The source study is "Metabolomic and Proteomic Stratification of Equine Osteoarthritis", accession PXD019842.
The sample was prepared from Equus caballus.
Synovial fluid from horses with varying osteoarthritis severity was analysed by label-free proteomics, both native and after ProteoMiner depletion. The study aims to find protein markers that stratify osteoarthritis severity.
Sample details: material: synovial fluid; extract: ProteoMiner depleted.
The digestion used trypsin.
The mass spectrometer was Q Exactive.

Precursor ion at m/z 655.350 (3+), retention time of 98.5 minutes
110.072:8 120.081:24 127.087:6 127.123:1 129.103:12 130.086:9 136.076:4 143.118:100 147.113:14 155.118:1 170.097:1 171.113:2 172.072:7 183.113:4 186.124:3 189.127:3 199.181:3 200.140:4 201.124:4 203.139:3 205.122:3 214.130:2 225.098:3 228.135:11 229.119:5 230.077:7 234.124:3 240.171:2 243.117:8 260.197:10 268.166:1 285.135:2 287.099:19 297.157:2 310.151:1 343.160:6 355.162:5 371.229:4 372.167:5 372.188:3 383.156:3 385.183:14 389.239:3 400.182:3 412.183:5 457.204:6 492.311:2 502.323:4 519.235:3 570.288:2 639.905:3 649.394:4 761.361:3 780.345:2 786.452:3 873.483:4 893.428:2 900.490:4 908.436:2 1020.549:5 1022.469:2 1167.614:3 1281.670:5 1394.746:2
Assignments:
mz,ion
147.113,y1
260.197,y2
389.239,y3
502.323,y4
649.394,y5
786.452,y6
873.483,y7
1020.549,y8
1167.614,y9
1281.670,y10
1394.746,y11
171.113,b1
228.135,b2
457.204,b4
570.288,b5
129.103,y1-H2O
130.086,y1-NH3
371.229,y3-H2O
143.118,a1
200.140,a2
172.072,int. GN
201.124,int. DL-CO
225.098,int. SH
229.119,int. DL
230.077,int. ND
285.135,int. HF
287.099,int. GND
343.160,int. NDL
372.167,int. FSH
400.182,int. GNDL
519.235,int. FFSH
110.072,H immonium
120.081,F immonium
Candidate: (+57.02)-IGNDLLNFFSHFIELK (fairly high)
Modified residues: carbamidomethylation on the N-terminus
Calculated mass: 1963.0203 Da
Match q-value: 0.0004
Protein's organism: Equus caballus
Order not shown by the fragments: N3-D4